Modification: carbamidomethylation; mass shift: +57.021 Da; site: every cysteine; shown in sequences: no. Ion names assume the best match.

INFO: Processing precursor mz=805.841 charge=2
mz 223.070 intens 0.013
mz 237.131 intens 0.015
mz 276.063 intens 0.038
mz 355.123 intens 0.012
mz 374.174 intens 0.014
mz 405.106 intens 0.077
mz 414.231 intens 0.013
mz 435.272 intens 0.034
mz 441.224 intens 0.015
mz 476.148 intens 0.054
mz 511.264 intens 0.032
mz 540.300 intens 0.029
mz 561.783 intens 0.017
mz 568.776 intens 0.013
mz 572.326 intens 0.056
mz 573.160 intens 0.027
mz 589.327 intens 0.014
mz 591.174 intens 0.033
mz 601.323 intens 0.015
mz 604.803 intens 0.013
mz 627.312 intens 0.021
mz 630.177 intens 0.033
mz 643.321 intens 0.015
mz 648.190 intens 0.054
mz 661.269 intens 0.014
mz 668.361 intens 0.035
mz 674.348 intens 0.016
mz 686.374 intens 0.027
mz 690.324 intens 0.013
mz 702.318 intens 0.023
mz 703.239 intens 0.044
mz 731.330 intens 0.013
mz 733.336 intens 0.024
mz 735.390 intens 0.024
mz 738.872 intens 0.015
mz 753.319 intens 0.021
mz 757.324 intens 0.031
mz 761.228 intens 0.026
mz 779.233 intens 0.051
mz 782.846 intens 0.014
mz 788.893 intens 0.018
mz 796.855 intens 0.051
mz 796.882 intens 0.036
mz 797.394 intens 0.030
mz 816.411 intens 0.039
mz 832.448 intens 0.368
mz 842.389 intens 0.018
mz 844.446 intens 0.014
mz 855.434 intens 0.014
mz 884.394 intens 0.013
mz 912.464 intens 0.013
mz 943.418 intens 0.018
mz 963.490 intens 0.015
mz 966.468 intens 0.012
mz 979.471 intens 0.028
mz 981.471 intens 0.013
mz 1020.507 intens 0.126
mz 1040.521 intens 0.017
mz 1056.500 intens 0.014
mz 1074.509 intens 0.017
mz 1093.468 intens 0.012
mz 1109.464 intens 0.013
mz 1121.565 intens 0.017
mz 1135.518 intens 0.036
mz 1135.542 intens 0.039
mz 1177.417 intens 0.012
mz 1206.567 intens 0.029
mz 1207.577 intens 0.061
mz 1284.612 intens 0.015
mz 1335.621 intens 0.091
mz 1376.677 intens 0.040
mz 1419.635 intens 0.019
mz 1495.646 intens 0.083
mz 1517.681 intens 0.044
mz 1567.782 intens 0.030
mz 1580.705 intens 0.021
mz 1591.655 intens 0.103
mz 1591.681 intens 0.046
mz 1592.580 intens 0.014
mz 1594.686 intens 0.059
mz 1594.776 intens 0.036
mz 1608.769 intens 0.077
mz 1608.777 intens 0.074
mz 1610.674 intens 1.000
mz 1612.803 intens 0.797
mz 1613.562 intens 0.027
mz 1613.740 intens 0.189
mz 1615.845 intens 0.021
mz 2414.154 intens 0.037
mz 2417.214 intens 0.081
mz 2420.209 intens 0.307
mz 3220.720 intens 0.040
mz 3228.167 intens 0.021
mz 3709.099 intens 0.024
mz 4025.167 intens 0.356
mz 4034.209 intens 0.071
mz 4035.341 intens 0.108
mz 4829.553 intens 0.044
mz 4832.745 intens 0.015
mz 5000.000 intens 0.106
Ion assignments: 276.063 is b2 | 405.106 is b3 | 435.272 is y3 | 476.148 is b4 | 511.264 is int(PYHL) | 572.326 is y4 | 573.160 is b5-H2O | 591.174 is b5 | 630.177 is b6-H2O | 648.190 is b6 | 735.390 is y5 | 761.228 is b7-H2O | 779.233 is b7 | 832.448 is y6 | 963.490 is y7 | 1020.507 is y8 | 1135.542 is y9 | 1206.567 is y10 | 1335.621 is y11 | 1495.646 is y12 | 1610.674 is parent
ID: DCEADGMPYHLFR
Estimated confidence: 99%
Monoisotopic mass: 1609.6653 Da
Backbone bonds with an ion: 10 of 12
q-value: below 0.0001
Order not shown by the fragments: L11-R13

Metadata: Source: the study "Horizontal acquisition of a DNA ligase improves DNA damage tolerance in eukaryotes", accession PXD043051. The sample was taken from Adineta vaga. Recorded for this sample: material: whole animal soluble protein extract. Protein digestion was performed with trypsin. Tandem mass spectra were obtained on timsTOF Pro.